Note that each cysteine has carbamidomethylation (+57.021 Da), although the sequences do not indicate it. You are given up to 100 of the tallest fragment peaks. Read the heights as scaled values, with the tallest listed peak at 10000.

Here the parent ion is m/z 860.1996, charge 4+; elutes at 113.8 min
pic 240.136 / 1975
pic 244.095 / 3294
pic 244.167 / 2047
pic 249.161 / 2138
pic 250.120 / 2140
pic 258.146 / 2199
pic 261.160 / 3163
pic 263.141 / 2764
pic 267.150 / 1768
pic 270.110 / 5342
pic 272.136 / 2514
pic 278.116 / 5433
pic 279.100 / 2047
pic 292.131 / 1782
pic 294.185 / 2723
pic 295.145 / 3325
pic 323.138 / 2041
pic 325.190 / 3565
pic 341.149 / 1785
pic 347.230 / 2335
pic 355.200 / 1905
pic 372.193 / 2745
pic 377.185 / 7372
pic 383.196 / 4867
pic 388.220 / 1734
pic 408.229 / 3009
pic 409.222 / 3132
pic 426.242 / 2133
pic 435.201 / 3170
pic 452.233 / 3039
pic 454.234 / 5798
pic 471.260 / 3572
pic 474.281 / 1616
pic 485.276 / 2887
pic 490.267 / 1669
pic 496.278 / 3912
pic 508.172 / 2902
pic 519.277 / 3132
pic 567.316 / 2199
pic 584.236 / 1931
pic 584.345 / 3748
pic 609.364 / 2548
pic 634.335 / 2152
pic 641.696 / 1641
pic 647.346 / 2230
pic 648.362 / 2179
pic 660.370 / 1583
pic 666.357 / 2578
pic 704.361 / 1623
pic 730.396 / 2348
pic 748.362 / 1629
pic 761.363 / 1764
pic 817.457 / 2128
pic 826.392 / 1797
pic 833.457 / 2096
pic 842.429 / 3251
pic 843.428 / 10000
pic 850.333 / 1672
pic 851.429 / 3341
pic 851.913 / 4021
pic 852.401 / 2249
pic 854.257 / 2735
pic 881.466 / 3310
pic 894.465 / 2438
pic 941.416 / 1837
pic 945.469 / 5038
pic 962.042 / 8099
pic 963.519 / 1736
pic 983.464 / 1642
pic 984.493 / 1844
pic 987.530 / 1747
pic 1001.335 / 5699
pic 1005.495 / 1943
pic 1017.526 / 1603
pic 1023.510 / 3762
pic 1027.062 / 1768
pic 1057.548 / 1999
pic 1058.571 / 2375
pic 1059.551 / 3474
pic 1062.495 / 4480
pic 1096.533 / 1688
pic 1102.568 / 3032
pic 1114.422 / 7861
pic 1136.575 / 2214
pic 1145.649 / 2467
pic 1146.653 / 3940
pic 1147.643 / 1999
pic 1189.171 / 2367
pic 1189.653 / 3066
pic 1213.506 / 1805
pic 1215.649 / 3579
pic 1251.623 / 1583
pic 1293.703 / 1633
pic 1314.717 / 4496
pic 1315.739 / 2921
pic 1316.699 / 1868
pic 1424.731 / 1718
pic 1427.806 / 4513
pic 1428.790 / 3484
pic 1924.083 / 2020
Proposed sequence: IVFSGEGDQEPNLEPGDLIIVLDEKEHGIFK, fairly high
Mods: none; Monoisotopic mass: 3436.7402 Da; Precursor mass error: +8.5 ppm; Explained intensity: 13%; Cleavages seen: 9 of 30; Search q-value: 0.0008; Taxon: Bombyx mori; Observed mass: 3436.769 Da
Labelled peaks: 294.185 (y2), 641.696 (y17³⁺), 730.396 (y6), 962.042 (y17²⁺), 987.530 (y8), 1062.495 (b10), 1102.568 (y9), 1215.649 (y10), 1314.717 (y11), 1427.806 (y12)

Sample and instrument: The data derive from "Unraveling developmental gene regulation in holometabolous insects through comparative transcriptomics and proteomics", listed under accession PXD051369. Material from Bombyx mori was analysed. Conditions of this sample: material: whole animal; time: egg, freshly laid (white); stage: egg. Proteolytic enzyme: trypsin. The instrument in this experiment was Orbitrap Exploris 480; ions were fragmented by HCD.